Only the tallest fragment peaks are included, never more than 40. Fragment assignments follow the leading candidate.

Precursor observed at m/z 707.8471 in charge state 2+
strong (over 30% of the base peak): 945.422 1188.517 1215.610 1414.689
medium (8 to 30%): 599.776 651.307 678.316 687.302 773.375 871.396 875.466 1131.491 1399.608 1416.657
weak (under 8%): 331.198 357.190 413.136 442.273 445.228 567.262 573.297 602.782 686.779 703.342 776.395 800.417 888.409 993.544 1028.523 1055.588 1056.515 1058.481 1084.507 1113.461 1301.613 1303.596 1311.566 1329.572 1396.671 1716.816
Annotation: y3 (331.198); y5 (573.297); y7 (773.375); y8 (888.409); y9 (945.422); y10 (1131.491); y11 (1188.517); y12 (1301.613); y12 2+ (651.307); b10 (1084.507); y8-NH3 (871.396); precursor (1414.689); internal LGW (357.190)
Possible peptides:
1. ILGWGDAEQNPSK	99%
Modifications: none; Molecular formula: C62H95N17O21; Calculated monoisotopic mass: 1413.6888 Da; Precursor error: -6.5 ppm; Intensity explained: 57%; From protein: acetyl-CoA C-acetyltransferase (PDIGIT_LOCUS2014, A0A9W4U300); Neutral mass: 1413.680 Da; Order not fixed by the main ion series: A7-E8, Q9-N10, P11-K13

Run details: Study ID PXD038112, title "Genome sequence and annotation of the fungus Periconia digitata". The sample is from Periconia digitata. Mycelium ground in liquid nitrogen, sequential Tris/NaCl/urea/guanidine extraction, reduction, alkylation, trypsin digestion, C18 cleanup; nanoUHPLC timsTOF Pro PASEF DDA, Aurora C18 column, 57 min gradient. Experimental condition: strain: Y3 (CNCM I-4278); material: mycelium. The protease here was trypsin. Instrument for these spectra: timsTOF Pro.